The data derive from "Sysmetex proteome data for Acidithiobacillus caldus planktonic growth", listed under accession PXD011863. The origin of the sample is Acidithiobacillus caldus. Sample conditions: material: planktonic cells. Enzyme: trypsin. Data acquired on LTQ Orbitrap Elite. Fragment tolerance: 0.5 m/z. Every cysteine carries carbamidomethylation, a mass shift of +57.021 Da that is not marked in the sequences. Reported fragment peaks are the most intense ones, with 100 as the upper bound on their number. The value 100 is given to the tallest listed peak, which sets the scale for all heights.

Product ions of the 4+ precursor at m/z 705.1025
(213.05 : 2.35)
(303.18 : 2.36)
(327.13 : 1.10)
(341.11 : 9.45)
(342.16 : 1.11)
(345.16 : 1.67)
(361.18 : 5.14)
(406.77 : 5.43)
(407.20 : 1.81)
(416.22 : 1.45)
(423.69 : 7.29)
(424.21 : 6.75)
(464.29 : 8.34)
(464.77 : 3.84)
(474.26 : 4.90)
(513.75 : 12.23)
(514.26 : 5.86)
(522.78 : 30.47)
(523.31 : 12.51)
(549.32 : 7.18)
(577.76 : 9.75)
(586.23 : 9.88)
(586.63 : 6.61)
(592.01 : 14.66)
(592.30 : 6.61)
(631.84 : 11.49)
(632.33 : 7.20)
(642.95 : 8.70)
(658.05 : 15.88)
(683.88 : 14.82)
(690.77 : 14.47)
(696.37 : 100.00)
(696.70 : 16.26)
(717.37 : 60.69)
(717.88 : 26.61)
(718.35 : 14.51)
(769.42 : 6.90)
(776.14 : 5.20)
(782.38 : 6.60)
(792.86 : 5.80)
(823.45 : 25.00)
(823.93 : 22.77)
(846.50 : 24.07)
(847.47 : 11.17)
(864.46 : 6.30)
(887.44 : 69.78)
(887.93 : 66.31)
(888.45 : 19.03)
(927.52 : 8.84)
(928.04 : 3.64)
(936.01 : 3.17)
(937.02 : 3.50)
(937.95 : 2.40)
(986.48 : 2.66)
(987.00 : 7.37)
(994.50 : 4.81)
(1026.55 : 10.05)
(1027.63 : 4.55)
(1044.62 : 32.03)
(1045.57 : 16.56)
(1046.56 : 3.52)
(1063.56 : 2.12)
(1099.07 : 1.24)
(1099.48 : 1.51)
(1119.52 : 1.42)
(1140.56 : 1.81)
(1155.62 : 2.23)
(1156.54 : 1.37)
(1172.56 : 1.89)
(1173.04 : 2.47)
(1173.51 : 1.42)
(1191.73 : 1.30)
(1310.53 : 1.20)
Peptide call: KRGEDIIDFGMGNPDQPTPQFIVDK - confident, 99%
PTMs: none
Molecular formula: C124H193N33O40S
Theoretical neutral mass: 2816.3803 Da
Share of listed intensity explained: 48%
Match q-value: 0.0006
From protein: Alanine transaminase (BAE27_04100, A0A1E7YPK5)
Location: 28-52
Interpreted peaks:
mz,ion
361.18,y3
406.77,b7^2+
423.69,y7^2+
464.29,b8^2+
522.78,y9^2+
586.23,b5
592.01,b16^3+
631.84,b11^2+
658.05,b18^3+
683.88,y12-H2O^2+
690.77,b19^3+
717.37,b13^2+
769.42,y14-H2O^2+
823.45,b15^2+
846.50,y7
847.47,y7 M+1
887.44,b16^2+
927.52,b8
936.01,b17^2+
937.02,y17-H2O^2+
986.48,b18^2+
994.50,y18-H2O^2+
1044.62,y9
1045.57,y9 M+1
1155.62,y10-NH3
1156.54,y10-NH3 M+1